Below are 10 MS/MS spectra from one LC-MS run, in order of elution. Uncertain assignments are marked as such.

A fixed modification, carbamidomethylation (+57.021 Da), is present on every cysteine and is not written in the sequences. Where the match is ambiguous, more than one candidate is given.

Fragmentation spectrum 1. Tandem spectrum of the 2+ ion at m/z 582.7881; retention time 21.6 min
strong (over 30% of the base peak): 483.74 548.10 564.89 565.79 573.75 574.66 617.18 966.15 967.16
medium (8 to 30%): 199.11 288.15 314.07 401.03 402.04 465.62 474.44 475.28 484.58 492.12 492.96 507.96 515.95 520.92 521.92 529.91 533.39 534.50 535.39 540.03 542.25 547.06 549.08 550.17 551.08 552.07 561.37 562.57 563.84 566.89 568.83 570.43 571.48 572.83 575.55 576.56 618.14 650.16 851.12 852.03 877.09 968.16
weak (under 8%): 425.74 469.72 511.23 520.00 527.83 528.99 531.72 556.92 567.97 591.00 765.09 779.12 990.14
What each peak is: 288.15 is y(2) +LR, 515.95 is y(4) +NN, 617.18 is y(5) +T, 851.12 is y(7) +SM(ox), 966.15 is y(8) +D, 483.74 is y(8)²⁺, 199.11 is b(2) +VV, 314.07 is b(3) +D, 401.03 is b(4) +S, 548.10 is b(5) +M(ox), 877.09 is b(8) +TNN, 990.14 is b(9) +L, 520.00 is a(5), 573.75 is precursor-H2O²⁺, 618.14 is y(5) isotope, 852.03 is y(7) isotope, 967.16 is y(8) isotope
Peptide: VVDSM(ox)TNNLR (0.99)
Mods: oxidation on M5; Bond coverage: 7 of 9

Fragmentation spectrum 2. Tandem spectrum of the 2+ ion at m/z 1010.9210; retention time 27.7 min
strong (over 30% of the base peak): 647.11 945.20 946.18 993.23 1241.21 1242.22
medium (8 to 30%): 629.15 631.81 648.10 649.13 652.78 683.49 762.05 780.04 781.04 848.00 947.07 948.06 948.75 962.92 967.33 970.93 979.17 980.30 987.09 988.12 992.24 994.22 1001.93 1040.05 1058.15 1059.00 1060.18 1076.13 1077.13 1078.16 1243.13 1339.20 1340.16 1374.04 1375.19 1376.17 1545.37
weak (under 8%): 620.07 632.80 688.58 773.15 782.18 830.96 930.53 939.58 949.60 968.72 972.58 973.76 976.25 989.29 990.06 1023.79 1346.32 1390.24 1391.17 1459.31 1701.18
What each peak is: 647.11 is y(7), 945.20 is y(10) +PSN, 1241.21 is y(13) +PQA, 1545.37 is y(16) +SGC, 773.15 is y(16)²⁺, 620.07 is b(6), 780.04 is b(7) +C, 1076.13 is b(10) +PQA, 629.15 is y(7)-H2O, 762.05 is b(7)-H2O, 987.09 is b(9)-H2O, 1058.15 is b(10)-H2O, 1346.32 is a(13), 1001.93 is precursor-H2O²⁺, 781.04 is b(7) isotope, 946.18 is y(10) isotope, 1059.00 is b(10)-H2O isotope, 1242.22 is y(13) isotope
Peptide: CSDLSGCPQAPSNPGGDSSK (0.85)
Mods: only the fixed ones; Bond coverage: 5 of 19; Peptide ends: one end was not made by the enzyme

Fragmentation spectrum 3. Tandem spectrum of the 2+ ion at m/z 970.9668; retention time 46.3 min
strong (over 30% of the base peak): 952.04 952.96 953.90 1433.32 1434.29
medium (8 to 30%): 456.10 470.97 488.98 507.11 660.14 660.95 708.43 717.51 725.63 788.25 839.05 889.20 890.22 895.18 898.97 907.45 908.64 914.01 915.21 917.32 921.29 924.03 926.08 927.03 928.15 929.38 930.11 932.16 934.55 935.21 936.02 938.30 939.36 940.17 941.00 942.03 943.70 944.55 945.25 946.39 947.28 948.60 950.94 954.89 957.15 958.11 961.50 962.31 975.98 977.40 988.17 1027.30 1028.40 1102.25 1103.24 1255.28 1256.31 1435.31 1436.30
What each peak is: 456.10 is y(4), 660.14 is y(6) +GM(ox), 788.25 is y(7) +Q, 988.17 is y(9) +TV, 1102.25 is y(10) +N, 1433.32 is y(13) +PSF, 952.04 is b(9), 488.98 is b(5)-H2O, 961.50 is precursor-H2O²⁺
Peptide: CGSTTPSFNTVQGM(ox)PLVK as its M+1 isotope (0.35)

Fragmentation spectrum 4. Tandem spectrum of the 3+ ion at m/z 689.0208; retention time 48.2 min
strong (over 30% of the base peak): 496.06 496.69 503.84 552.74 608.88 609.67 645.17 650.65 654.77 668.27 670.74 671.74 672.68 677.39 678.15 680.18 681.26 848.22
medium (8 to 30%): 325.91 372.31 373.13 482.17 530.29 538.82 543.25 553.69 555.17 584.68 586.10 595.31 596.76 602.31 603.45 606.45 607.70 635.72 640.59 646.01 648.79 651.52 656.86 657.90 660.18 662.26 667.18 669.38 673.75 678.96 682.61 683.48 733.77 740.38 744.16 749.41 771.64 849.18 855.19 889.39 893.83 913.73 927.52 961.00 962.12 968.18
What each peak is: 586.10 is y(5), 848.22 is y(7) +YV, 606.45 is y(10)²⁺ +HLI, 670.74 is y(11)²⁺ +E, 650.65 is y(17)³⁺, 668.27 is b(6), 496.69 is b(9)²⁺ +GEH, 552.74 is b(10)²⁺ +L, 609.67 is b(11)²⁺ +I, 645.17 is b(17)³⁺, 667.18 is y(6)-H2O, 669.38 is b(6) isotope, 849.18 is y(7) isotope
Peptide: DRPSLVGEHLIYVSTHQN (0.75)

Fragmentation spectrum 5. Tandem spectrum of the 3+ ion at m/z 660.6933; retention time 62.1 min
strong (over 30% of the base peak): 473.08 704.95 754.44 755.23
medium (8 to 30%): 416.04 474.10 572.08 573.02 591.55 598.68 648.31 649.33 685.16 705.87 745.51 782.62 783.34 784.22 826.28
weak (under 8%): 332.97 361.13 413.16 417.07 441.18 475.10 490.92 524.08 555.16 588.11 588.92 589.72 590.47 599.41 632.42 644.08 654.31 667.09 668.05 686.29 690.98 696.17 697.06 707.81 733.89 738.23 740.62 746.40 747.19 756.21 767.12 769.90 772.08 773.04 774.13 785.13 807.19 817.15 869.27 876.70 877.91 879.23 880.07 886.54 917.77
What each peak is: 473.08 is y(5), 572.08 is y(6) +V, 685.16 is y(7) +L, 772.08 is b(7), 869.27 is b(8) +P, 598.68 is b(11)²⁺ +LTL, 648.31 is b(12)²⁺ +V, 704.95 is b(13)²⁺ +L, 754.44 is b(14)²⁺ +V, 745.51 is b(14)-H2O²⁺, 416.04 is y(4) or b(4), 782.62 is b(15)²⁺ or y(15)²⁺, 474.10 is y(5) isotope, 686.29 is y(7) isotope
Peptide: NEN(deam)GKEVPLTLVLVGPDGK (0.50); alternatively N(deam)ENGKEVPLTLVLVGPDGK (0.20)
Same sequence; the site is what is uncertain.

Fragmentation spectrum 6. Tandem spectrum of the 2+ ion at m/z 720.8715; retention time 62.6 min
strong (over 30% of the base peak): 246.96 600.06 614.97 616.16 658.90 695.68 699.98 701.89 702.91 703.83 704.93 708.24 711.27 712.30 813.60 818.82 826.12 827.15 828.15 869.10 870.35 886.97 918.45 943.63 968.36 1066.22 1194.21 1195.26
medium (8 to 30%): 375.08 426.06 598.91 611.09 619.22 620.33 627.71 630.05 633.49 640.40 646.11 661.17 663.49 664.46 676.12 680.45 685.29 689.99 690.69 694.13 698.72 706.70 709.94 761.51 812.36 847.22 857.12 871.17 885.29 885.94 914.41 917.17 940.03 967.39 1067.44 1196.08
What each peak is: no assignments
Peptide: no reliable match

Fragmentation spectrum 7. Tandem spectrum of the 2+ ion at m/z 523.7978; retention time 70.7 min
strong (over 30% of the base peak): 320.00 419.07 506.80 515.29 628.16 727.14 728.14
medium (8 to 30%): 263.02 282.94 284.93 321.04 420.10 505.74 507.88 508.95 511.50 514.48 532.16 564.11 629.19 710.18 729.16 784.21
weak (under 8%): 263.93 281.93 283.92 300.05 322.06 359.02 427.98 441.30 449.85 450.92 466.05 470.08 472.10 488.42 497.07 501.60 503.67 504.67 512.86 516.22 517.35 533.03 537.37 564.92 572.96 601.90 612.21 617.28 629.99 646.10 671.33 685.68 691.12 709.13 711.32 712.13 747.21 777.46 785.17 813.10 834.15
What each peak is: 263.02 is y(2) +PF, 320.00 is y(3) +G, 419.07 is y(4) +V, 532.16 is y(5) +L, 747.21 is y(7) +TN, 300.05 is b(3) +VLS, 628.16 is b(6) +TNL, 784.21 is b(8) +VG, 497.07 is b(5)-H2O, 710.18 is b(7)-NH3, 514.48 is precursor-H2O²⁺, 420.10 is y(4) isotope, 533.03 is y(5) isotope, 711.32 is b(7)-NH3 isotope
Peptide: VLSTNLVGPF (0.99)
Mods: none; Bond coverage: 5 of 9; Peptide ends: one end was not made by the enzyme

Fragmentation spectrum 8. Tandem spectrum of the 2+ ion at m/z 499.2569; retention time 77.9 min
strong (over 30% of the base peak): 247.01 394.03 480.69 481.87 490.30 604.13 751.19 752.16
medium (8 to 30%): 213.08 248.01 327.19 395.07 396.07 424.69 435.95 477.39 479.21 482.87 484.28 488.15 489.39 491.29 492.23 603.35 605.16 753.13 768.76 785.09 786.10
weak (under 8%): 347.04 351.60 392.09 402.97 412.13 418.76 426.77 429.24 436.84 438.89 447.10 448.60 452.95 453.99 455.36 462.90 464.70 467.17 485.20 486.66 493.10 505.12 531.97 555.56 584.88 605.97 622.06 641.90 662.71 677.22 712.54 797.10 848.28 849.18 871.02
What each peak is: 247.01 is y(2) +PM, 394.03 is y(3) +F, 622.06 is y(5) +EV, 785.09 is y(6) +Y, 213.08 is b(2) +VL, 505.12 is b(4) +YE, 604.13 is b(5) +V, 751.19 is b(6) +F, 848.28 is b(7) +P, 490.30 is precursor-H2O²⁺, 395.07 is y(3) isotope, 605.16 is b(5) isotope, 752.16 is b(6) isotope, 786.10 is y(6) isotope
Peptide: VLYEVFPM (0.99)
Mods: none; Bond coverage: 6 of 7; Peptide ends: one end was not made by the enzyme

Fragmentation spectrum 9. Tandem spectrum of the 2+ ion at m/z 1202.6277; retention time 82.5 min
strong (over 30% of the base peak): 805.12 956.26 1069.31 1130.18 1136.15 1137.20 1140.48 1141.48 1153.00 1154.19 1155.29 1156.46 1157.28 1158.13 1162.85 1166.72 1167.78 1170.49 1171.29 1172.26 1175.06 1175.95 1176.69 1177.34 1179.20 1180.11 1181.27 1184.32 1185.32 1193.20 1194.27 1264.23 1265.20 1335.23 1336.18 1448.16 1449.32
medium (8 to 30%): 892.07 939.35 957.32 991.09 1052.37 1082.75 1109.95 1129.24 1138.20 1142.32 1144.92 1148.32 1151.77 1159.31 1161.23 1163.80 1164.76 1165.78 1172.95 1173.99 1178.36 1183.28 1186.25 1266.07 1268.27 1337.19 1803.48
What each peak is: 805.12 is y(8), 892.07 is y(9) +S, 1136.15 is y(11) +PF, 1193.20 is y(12) +G, 1264.23 is y(13) +A, 1335.23 is y(14) +A, 1803.48 is y(19), 1166.72 is y(24)²⁺, 956.26 is b(10), 1069.31 is b(11) +L, 1140.48 is b(12) +A, 1268.27 is b(14) +AG, 939.35 is b(10)-NH3, 1052.37 is b(11)-NH3, 957.32 is b(10) isotope, 1137.20 is y(11) isotope, 1141.48 is b(12) isotope, 1194.27 is y(12) isotope, 1265.20 is y(13) isotope, 1336.18 is y(14) isotope
Peptide: AIGFIVGANILAAGPFSGGSM(ox)NPAR (0.65)

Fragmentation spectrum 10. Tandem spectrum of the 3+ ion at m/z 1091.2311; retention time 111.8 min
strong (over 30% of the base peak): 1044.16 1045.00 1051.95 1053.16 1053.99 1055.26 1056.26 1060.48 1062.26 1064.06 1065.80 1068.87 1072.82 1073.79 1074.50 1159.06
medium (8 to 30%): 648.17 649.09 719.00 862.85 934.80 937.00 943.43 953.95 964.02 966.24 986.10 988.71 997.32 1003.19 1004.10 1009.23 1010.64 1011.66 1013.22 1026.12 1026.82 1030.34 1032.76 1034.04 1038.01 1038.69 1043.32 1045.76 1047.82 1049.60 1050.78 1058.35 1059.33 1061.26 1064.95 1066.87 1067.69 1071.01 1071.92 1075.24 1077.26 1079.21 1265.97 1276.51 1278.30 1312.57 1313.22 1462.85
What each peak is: 648.17 is y(5), 1060.48 is y(20)²⁺, 1053.99 is b(22)²⁺, 1312.57 is b(28)²⁺, 1159.06 is b(25)-H2O²⁺, 649.09 is y(5) isotope
Peptide: GVAVAGVDGEPVTLTEPISEAIASAFAAWLSDK (0.30)

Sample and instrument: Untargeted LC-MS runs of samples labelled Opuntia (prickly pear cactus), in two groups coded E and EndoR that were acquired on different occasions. The protein sample was treated with trypsin for digestion. Note that fragmentation was by CID. Fragment m/z values are accurate only to about 0.5.